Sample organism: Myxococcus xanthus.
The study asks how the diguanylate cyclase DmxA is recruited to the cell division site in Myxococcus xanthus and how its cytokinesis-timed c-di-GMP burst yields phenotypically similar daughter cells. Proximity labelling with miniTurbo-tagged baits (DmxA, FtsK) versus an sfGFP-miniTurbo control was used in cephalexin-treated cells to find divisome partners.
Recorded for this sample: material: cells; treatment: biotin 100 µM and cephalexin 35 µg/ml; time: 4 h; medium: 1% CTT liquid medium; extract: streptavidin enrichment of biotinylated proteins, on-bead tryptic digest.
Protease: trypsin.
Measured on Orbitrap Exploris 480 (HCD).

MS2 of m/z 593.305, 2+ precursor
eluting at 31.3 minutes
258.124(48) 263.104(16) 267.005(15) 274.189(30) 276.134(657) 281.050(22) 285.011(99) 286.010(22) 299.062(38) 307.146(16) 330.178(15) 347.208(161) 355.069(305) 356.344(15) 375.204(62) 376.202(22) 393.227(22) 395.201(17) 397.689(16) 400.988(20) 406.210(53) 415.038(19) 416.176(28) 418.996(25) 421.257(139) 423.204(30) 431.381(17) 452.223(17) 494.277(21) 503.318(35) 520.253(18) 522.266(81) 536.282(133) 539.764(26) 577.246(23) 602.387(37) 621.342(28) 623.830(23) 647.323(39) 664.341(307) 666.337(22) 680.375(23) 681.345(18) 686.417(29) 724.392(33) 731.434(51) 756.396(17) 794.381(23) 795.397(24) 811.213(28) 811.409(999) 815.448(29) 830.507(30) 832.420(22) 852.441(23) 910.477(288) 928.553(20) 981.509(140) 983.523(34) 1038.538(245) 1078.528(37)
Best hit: FGAVFQDFVR [0.99]
Elemental formula: C57H80N14O14
Explained intensity: 71%
Order not shown by the fragments: V9-R10
Fragment annotation: 274.189 = y2 | 421.257 = y3 | 536.282 = y4 | 664.341 = y5 | 811.409 = y6 | 406.210 = y6 2+ | 910.477 = y7 | 981.509 = y8 | 1038.538 = y9 | 276.134 = b3 | 375.204 = b4 | 522.266 = b5 | 647.323 = y5-NH3 | 794.381 = y6-NH3 | 397.689 = y6-NH3 2+ | 258.124 = b3-H2O | 347.208 = a4 | 494.277 = a5 | 263.104 = internal DF